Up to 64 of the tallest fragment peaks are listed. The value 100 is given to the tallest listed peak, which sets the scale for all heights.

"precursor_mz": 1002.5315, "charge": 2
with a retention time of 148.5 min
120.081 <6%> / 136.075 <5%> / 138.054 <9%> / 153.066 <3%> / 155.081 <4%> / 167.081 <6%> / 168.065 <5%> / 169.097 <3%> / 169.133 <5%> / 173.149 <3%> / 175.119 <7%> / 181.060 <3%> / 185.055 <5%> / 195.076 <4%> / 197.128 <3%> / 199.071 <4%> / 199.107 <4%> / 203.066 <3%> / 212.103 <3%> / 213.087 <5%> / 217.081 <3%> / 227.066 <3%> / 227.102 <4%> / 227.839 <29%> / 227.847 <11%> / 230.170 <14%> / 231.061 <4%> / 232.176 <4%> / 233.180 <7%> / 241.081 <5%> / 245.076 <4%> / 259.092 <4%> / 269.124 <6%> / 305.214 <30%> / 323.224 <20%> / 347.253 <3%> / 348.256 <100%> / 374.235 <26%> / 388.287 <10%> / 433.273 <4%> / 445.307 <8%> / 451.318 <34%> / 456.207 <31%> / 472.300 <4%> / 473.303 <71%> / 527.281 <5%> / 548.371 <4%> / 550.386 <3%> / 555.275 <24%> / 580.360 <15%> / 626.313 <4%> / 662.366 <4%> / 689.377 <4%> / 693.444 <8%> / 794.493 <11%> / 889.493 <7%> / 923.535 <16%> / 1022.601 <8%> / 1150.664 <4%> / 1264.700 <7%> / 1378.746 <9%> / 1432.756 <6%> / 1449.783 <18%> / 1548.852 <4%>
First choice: [+304.2071]-C[+47.9847]VANNQVETLEK[+304.2071] - 90%
Modified residues: a TMTpro tag on the N-terminus, trioxidation on C1 and a TMTpro tag on K12
Elemental formula: C71[13C]14H144N18[15N]4O30S
Calculated monoisotopic mass: 2003.0491 Da
Explained intensity: 34%
Bonds covered: 11 of 11
Order taken from the database: none
Assignments: 451.318 -> y1; 456.207 -> b1; 305.214 -> cleaved tag; 555.275 -> b2; 1449.783 -> y10; 923.535 -> y5; 580.360 -> y2; 794.493 -> y4; 1378.746 -> y9; 693.444 -> y3; 1022.601 -> y6; 1264.700 -> y8; 1432.756 -> y10-NH3; 527.281 -> a2; 626.313 -> b3; 1150.664 -> y7; 1548.852 -> y11

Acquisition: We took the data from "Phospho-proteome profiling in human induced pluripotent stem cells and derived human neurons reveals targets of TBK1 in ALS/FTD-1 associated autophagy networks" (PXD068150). Sample: Homo sapiens. Recorded for this sample: method: TMTpro 18-plex, Orbitrap HCD MS2. The enzyme used for digestion was trypsin. These are HCD spectra.